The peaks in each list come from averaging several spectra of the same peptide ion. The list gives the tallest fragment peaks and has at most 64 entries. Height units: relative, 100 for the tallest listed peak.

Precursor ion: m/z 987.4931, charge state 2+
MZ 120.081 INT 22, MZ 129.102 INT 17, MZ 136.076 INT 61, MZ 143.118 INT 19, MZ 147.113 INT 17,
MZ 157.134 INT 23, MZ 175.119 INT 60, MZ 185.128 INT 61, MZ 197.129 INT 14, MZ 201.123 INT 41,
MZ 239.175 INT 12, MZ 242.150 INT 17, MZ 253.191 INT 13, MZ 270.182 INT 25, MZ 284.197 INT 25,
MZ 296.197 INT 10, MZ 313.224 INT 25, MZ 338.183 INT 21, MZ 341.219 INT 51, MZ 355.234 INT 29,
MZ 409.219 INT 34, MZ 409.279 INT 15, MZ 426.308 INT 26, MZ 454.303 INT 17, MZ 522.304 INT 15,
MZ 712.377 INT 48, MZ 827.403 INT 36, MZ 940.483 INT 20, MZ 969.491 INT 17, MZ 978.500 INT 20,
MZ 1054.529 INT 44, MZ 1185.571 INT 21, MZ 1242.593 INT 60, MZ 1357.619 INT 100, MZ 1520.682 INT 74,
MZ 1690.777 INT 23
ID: LAVGLYDGMNLDW(kyn)LAYR (confident)
Chemical formula: C90H136N22O26S
Calculated mass: 1972.9717 Da
Protein match: Tryptophanase (tnaA, P0A853)
Location: 318-334
Organism: Escherichia coli
Peak labels:
MZ 120.081 INT 22 n/a, MZ 129.102 INT 17 n/a, MZ 136.076 INT 61 immonium Y, MZ 143.118 INT 19 n/a, MZ 147.113 INT 17 n/a,
MZ 157.134 INT 23 a2, MZ 175.119 INT 60 y1, MZ 185.128 INT 61 b2, MZ 197.129 INT 14 n/a, MZ 201.123 INT 41 n/a,
MZ 239.175 INT 12 n/a, MZ 242.150 INT 17 n/a, MZ 253.191 INT 13 n/a, MZ 270.182 INT 25 int. VGL, MZ 284.197 INT 25 b3,
MZ 296.197 INT 10 n/a, MZ 313.224 INT 25 a4, MZ 338.183 INT 21 y2, MZ 341.219 INT 51 b4, MZ 355.234 INT 29 n/a,
MZ 409.219 INT 34 y3, MZ 409.279 INT 15 n/a, MZ 426.308 INT 26 a5, MZ 454.303 INT 17 b5, MZ 522.304 INT 15 y4,
MZ 712.377 INT 48 y5, MZ 827.403 INT 36 y6, MZ 940.483 INT 20 y7, MZ 969.491 INT 17 n/a, MZ 978.500 INT 20 n/a,
MZ 1054.529 INT 44 y8, MZ 1185.571 INT 21 y9, MZ 1242.593 INT 60 y10, MZ 1357.619 INT 100 y11, MZ 1520.682 INT 74 y12,
MZ 1690.777 INT 23 y14

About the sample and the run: This sample is of Escherichia coli origin. The fragmentation method was HCD.